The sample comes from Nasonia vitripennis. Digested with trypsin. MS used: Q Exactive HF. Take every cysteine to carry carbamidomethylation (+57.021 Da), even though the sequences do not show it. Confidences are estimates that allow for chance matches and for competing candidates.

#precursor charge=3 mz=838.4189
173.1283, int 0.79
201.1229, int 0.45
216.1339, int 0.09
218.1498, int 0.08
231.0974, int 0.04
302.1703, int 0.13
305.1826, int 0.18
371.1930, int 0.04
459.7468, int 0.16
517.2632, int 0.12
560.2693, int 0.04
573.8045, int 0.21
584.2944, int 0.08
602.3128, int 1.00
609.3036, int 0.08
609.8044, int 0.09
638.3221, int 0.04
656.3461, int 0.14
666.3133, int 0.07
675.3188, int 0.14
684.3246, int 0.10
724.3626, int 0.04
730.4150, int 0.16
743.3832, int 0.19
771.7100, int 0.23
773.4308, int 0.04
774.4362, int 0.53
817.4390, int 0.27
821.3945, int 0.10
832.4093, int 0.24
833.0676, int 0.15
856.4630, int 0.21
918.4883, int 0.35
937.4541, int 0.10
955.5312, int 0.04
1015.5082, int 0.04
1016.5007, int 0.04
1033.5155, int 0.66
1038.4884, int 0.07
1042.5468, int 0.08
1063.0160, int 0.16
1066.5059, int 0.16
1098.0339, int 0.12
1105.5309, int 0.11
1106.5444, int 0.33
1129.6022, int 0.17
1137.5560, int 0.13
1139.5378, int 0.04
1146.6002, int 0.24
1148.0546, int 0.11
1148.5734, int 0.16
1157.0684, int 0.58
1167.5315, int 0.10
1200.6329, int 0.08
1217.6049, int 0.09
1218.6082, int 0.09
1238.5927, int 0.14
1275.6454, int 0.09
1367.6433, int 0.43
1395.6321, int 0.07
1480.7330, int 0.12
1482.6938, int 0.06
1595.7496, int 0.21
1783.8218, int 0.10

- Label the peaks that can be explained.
  y2 = 218.1498 | y3 = 305.1826 | y6 = 602.3128 | y7 = 730.4150 | y8 = 817.4390 | y9 = 918.4883 | y9^2 = 459.7468 | y10 = 1033.5155 | y10^2 = 517.2632 | y11 = 1146.6002 | y11^2 = 573.8045 | y12 = 1275.6454 | y12^2 = 638.3221 | y14^2 = 724.3626 | y16^2 = 832.4093 | y20^2 = 1063.0160 | y21^2 = 1106.5444 | y22^2 = 1157.0684 | y22^3 = 771.7100 | b2 = 201.1229 | b3 = 302.1703 | b10 = 1066.5059 | b11 = 1137.5560 | b12 = 1238.5927 | b13 = 1367.6433 | b13^2 = 684.3246 | b14 = 1480.7330 | b15 = 1595.7496 | b17 = 1783.8218 | y6-H2O = 584.2944 | y10-H2O = 1015.5082 | y10-NH3 = 1016.5007 | y21-NH3^2 = 1098.0339 | y22-H2O^2 = 1148.0546 | b4-H2O = 371.1930 | b11-H2O^2 = 560.2693 | b13-H2O^2 = 675.3188 | b22-H2O^2 = 1139.5378 | a2 = 173.1283 | int(SK) = 216.1339 | int(TE) = 231.0974

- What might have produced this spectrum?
  SLTSGTFRSEATEIDTSKPAESAK
Conf.: confident, 99%